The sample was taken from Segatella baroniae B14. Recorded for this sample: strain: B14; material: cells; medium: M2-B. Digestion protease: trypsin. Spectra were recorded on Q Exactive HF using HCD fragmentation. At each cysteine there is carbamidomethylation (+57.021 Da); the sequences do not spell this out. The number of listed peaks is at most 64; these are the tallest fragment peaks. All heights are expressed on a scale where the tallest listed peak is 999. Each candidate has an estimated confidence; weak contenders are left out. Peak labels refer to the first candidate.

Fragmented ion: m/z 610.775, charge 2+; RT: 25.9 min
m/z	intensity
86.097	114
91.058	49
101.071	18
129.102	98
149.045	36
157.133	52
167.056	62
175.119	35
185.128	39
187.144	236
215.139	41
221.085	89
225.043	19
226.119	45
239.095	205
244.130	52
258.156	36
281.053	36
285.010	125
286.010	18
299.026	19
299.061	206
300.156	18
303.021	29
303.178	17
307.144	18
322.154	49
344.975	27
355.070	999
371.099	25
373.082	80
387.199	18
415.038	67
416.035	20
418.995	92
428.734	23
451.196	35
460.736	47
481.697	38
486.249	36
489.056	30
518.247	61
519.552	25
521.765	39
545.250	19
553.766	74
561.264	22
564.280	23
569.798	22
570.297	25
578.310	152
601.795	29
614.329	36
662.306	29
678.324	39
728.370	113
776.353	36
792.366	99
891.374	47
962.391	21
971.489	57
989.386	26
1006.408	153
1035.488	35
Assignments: {"175.119": "y1 +R", "303.178": "y2 +Q", "561.264": "y4 +EE", "662.306": "y5 +T", "776.353": "y6 +N", "891.374": "y7 +D", "1006.408": "y8 +D", "215.139": "b2 +TL", "989.386": "y8-NH3", "187.144": "a2", "86.097": "imm L/I", "101.071": "imm Q"}
Call: TLDDNTEEQR
Confidence: 99%
Modifications: none; Backbone bonds with an ion: 7 of 9; Protein match: RagB/SusD domain protein (PBR_0102, D8E0Q2); Taxon: Segatella baroniae; Order taken from the database: T1-L2